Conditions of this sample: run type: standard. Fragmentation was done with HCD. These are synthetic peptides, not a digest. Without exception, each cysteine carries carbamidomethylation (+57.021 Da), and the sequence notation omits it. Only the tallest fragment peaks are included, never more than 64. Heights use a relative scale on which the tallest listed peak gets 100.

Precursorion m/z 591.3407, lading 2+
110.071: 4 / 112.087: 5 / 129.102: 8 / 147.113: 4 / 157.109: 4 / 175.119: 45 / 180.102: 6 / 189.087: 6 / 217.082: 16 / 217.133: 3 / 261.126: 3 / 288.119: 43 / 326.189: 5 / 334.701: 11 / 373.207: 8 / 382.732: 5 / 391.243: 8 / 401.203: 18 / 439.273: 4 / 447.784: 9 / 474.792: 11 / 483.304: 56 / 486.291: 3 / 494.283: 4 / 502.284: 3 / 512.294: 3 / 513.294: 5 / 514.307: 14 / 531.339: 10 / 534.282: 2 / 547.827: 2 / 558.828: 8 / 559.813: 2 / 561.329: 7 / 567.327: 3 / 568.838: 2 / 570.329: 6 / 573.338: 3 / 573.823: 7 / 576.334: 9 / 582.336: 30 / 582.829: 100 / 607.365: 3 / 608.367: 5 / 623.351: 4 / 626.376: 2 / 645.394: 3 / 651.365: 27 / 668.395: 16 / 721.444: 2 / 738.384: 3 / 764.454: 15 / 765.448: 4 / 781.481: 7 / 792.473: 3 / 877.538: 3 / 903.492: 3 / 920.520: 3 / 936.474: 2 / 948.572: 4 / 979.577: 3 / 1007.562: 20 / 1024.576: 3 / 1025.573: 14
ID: SEALLHSLRR
Probability correct: 99%
PTMs: none
Molecular formula: C50H88N18O15
Mass error: -0.7 ppm
Intensity explained: 78%
Order not fixed by the main ion series: L8-R9
Peak assignments: 175.12 -> y(1), 531.34 -> y(4), 668.40 -> y(5), 334.70 -> y(5)^2+, 781.48 -> y(6), 391.24 -> y(6)^2+, 447.78 -> y(7)^2+, 483.30 -> y(8)^2+, 547.83 -> y(9)^2+, 217.08 -> b(2), 288.12 -> b(3), 401.20 -> b(4), 738.38 -> b(7), 1007.56 -> b(9), 157.11 -> y(1)-18, 514.31 -> y(4)-17, 651.37 -> y(5)-17, 326.19 -> y(5)-17^2+, 764.45 -> y(6)-17, 382.73 -> y(6)-17^2+, 877.54 -> y(7)-17, 439.27 -> y(7)-17^2+, 948.57 -> y(8)-17, 474.79 -> y(8)-17^2+, 189.09 -> a(2), 373.21 -> a(4), 582.34 -> parent-18^2+, 582.83 -> parent-17^2+, 494.28 -> HSLR internal, 110.07 -> immonium H, 112.09 -> immonium R-17